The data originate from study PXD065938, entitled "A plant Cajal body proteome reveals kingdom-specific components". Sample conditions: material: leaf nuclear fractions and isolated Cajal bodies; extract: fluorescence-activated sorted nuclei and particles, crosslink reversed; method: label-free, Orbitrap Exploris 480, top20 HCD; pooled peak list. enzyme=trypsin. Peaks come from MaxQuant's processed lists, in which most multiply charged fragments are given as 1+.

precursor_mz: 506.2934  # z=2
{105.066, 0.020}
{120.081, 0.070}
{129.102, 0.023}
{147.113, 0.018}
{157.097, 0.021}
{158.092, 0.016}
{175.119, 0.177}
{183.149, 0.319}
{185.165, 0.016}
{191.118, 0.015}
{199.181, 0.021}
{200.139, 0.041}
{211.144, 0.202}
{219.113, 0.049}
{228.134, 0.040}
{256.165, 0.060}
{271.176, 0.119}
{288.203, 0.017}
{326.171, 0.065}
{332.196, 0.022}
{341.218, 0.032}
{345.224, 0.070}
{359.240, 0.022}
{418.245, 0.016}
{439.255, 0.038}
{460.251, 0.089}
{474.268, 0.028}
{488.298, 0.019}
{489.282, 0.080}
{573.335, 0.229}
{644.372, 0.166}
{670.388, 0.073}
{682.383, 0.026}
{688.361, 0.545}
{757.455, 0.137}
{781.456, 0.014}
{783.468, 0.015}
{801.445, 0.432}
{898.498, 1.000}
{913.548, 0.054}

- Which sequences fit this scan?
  {"LPLDIDVAR": 0.99}

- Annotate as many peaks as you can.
  175.119: y_1 | 345.224: y_3 | 460.251: y_4 | 573.335: y_5 | 688.361: y_6 | 801.445: y_7 | 898.498: y_8 | 211.144: b_2 | 439.255: b_4 | 158.092: y_1-NH3 | 183.149: a_2 | 326.171: int. PLD

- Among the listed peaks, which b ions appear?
  b2 and b4.

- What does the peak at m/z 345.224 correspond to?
  At m/z 345.224: y_3, corresponding to the last 3 residues (VAR), charge 1+.

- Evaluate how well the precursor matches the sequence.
  Theory gives m/z 506.2953; the error is then -3.8 ppm.

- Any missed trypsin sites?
  No site was missed.